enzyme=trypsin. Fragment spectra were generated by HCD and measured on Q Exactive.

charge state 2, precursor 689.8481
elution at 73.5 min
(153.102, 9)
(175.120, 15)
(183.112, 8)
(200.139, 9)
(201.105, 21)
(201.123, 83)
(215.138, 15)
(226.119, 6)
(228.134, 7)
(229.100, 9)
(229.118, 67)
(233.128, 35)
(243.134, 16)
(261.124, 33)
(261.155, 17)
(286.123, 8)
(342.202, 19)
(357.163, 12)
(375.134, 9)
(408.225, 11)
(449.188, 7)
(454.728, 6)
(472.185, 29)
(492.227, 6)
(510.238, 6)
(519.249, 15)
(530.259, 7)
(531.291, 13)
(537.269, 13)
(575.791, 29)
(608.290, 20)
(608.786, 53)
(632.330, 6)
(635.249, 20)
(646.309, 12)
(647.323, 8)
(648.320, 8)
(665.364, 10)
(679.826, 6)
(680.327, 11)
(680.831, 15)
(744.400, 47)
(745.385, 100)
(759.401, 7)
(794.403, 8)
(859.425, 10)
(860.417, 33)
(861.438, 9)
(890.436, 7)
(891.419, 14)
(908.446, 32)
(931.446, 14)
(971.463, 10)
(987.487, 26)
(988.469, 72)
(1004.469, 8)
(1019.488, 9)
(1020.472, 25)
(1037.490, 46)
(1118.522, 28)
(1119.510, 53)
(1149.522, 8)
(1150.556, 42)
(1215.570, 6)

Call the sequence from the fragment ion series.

Precursor neutral mass is 1377.682 Da (m/z 689.8481, charge state 2+).

y series from the C-terminal end, starting value H2O + H+ (19.018):
y2 261.155: +242.137 = maybe E + L/I, or K + N; order not shown
y3 408.225: +147.070 = F
y4 537.269: +129.044 = E
y5 665.364: +128.095 = K
y6 794.403: +129.039 = E
y7 908.446: +114.043 = N
y8 1037.490: +129.044 = E
Going from the last y ion to the whole peptide (MH+): 341.20 = a gap that this step does not resolve

b ladder as read from the N-terminus, with a proton (1.007) as the base:
b2 229.118: +228.111 = maybe D + L/I, or E + V, or M + P; order not shown
b3 342.202: +113.084 = L/I
b? 971.463: +629.261 = a gap that this step does not resolve
b? 1118.522: +147.059 = F
Gap between the last b ion and the whole peptide (MH+, less water): 242.16 = maybe K + N; order not shown

That gives [228.111 Da]LENEKEF[242.137 Da]; these steps do not settle the rest. Mass does not tell L from I, so L stands for either.

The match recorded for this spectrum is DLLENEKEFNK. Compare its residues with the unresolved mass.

228.111 = DL (calculated 228.111)
242.137 = NK (calculated 242.138)
Peptide mass: 1377.678 Da (calculated).

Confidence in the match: 0.99
Peak assignments:
mz,ion
201.123,a2
229.118,b2
1037.490,y8
908.446,y7
575.791,y9^2
1118.522,b9
1020.472,y8-NH3
342.202,b3
261.155,y2
243.134,internal LE
215.138,internal LE-CO
519.249,y8^2
680.831,p-H2O^2
891.419,y7-NH3
537.269,y4
408.225,y3
971.463,b8
665.364,y5
1019.488,y8-H2O
794.403,y6
890.436,y7-H2O
510.238,y8-H2O^2
632.330,y10^2
454.728,y7^2
Probable second peptide in the scan: YPMGADPTGQVSR (2+, m/z 689.82): y1 175.120, b2 261.124, b4 449.188, b6 635.249, y7 744.400, y8 859.425, y10 987.487, y12 1215.570